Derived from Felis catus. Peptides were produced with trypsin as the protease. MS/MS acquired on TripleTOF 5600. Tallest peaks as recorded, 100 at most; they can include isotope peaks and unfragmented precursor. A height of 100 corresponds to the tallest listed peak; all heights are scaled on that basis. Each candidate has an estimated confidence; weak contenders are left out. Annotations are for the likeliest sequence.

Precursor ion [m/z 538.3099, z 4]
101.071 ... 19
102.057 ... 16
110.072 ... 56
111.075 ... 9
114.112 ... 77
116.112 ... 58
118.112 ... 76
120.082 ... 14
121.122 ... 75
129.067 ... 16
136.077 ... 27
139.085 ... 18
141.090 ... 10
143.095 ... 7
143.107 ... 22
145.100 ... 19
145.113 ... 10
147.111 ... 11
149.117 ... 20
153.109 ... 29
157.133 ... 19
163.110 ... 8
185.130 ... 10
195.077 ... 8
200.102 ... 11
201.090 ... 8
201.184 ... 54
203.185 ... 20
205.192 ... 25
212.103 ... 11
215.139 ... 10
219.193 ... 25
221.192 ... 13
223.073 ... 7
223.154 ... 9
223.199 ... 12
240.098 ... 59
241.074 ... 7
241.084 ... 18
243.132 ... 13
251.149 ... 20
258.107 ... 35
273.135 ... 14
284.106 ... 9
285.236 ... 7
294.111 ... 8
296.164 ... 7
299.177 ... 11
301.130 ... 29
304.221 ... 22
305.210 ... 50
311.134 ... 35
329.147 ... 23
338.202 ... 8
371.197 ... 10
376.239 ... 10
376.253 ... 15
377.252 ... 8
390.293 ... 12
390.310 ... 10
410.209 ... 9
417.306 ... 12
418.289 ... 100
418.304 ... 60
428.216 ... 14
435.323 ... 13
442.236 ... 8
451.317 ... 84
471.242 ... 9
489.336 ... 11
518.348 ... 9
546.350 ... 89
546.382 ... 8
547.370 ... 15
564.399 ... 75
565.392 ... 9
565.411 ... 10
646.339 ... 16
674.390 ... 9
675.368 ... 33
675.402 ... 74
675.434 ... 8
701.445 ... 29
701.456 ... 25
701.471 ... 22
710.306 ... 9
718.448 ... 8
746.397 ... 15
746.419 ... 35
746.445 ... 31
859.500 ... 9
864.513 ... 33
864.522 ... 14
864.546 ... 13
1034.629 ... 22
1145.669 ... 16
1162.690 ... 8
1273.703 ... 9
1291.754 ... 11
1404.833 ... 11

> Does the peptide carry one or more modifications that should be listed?
Yes. What should be reported: an iTRAQ 8-plex tag on the N-terminus and an iTRAQ 8-plex tag on K13.

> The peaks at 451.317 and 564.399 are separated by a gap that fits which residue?
That is a gap of 113.082, so it matches leucine or isoleucine (L/I) (residue mass 113.084).

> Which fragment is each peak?
b2 at 546.350, y1 at 451.317, reporter ion at 114.112, reporter ion at 118.112, reporter ion at 121.122, y2 at 564.399, b3 at 675.402, b1 at 418.304, reporter ion at 116.112, imm H at 110.072, intact tag at 305.210, internal QEA-H2O at 311.134, b4 at 746.445, imm Y at 136.077, y3 at 701.456, internal QEA at 329.147, y6 at 1034.629, imm Q at 101.071, y7-NH3 at 1145.669, y2-NH3 at 547.370, y4 at 864.522, internal EQAV at 428.216, y8 at 1291.754, y9 at 1404.833, imm H 13C at 111.075, y8-H2O at 1273.703, y7 at 1162.690

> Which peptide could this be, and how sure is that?
#1 (itraq8)-LQEAIEQAVYHLK(itraq8) (highly likely)

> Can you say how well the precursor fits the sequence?
Referenced to the computed m/z of 538.3162, the error is -11.7 ppm.

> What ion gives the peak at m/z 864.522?
The signal at m/z 864.522 corresponds to y4, namely the last 4 residues (YHLK), charge 1+.

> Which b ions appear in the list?
b1, b2, b3 and b4.